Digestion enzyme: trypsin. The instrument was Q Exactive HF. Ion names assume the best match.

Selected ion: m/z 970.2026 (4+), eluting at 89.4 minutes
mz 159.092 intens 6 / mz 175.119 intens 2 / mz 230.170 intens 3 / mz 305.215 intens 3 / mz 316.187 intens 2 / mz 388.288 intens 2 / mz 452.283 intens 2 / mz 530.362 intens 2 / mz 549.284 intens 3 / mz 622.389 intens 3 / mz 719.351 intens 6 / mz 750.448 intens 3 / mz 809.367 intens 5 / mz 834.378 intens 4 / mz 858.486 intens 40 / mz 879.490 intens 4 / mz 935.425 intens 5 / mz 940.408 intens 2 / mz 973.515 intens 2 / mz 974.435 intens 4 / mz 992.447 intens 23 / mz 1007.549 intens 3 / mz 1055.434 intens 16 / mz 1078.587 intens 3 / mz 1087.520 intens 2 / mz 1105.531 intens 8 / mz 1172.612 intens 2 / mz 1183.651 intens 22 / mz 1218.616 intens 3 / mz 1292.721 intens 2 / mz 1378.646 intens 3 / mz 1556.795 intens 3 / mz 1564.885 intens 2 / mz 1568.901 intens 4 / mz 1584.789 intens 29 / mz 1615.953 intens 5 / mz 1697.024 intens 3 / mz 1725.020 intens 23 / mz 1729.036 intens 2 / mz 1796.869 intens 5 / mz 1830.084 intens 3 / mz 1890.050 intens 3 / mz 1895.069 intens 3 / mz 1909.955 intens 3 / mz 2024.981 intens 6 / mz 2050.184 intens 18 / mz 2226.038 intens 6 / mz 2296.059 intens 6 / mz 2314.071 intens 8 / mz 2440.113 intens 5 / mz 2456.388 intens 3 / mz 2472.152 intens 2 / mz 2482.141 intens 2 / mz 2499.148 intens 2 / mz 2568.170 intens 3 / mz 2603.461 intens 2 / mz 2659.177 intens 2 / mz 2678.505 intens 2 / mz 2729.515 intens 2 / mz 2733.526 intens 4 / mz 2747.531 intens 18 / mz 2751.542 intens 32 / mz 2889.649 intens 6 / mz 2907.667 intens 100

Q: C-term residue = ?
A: Leucine or isoleucine (L/I)

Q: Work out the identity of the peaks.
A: y3 (316.187), y6 (719.351), y7 (834.378), y8 (935.425), y9 (992.447), y10 (1105.531), y11 (1218.616), y12 (1378.646), b2 (549.284), b4 (809.367), b5 (940.408), b6 (1055.434), b8 (1584.789), b10 (1796.869), b11 (1909.955), b12 (2024.981), b15 (2314.071), y9-H2O (974.435), y10-H2O (1087.520), b15-H2O (2296.059), b16-H2O (2482.141), a8 (1556.795), imm. W (159.092), cleaved tag (305.215)

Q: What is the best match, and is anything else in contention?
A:
- [TMTpro]-EDMEMDPK[TMTpro]PDLDSDSWC[Carbamidomethyl]LLGTDSC[Carbamidomethyl]RPSL (prob. 99%)

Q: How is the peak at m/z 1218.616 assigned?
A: The peak at m/z 1218.616 is assigned to y11, which represents the last 11 residues (LLGTDSCRPSL), charge 1+.